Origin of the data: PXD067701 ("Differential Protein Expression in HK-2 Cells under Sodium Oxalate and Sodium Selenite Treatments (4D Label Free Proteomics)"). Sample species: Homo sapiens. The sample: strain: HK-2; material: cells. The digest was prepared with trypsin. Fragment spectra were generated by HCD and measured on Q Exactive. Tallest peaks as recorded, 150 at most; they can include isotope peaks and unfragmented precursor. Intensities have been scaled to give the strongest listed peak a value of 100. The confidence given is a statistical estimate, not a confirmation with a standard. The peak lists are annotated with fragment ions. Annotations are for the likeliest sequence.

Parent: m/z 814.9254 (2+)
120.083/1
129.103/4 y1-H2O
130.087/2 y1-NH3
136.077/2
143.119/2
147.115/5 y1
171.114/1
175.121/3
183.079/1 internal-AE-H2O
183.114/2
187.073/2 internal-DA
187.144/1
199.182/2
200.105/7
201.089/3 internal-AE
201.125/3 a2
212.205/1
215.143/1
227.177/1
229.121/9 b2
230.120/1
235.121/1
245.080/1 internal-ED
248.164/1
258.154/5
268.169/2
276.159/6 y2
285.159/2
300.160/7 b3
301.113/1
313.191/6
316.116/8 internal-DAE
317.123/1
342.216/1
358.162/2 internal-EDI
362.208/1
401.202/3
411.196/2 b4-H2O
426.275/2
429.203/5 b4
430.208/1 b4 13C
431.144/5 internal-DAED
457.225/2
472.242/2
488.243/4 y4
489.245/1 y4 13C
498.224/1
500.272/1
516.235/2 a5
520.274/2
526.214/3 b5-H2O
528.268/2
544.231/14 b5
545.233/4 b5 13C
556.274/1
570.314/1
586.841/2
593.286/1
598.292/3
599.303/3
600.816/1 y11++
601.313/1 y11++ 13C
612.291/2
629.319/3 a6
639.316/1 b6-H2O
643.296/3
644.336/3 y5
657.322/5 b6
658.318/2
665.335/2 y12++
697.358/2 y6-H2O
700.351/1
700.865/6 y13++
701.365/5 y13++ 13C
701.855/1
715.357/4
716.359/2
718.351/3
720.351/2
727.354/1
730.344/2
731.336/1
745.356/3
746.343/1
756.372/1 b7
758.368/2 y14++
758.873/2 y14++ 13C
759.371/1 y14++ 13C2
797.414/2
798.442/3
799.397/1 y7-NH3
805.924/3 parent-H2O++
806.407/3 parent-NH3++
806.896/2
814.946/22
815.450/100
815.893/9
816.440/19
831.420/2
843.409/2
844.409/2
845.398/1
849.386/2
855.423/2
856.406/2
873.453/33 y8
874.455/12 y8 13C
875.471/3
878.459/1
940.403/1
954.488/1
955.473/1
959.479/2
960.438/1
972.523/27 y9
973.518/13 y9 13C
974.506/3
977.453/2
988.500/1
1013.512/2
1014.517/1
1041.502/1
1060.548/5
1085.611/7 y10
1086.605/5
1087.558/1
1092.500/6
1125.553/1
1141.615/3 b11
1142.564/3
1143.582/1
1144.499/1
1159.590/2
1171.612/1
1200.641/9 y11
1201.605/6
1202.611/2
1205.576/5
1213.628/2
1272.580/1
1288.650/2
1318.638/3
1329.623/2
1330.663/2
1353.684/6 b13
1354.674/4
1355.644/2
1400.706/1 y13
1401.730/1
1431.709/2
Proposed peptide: LDAEDIVGTARPDEK
Confidence: high, 99%
PTMs: none
Molecular formula: C68H113N19O27
Calculated mass: 1627.8053 Da
Mass error: +19.0 ppm
Intensity explained: 42%
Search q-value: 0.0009
Residues the ladder does not order: G8-A10, P12-D13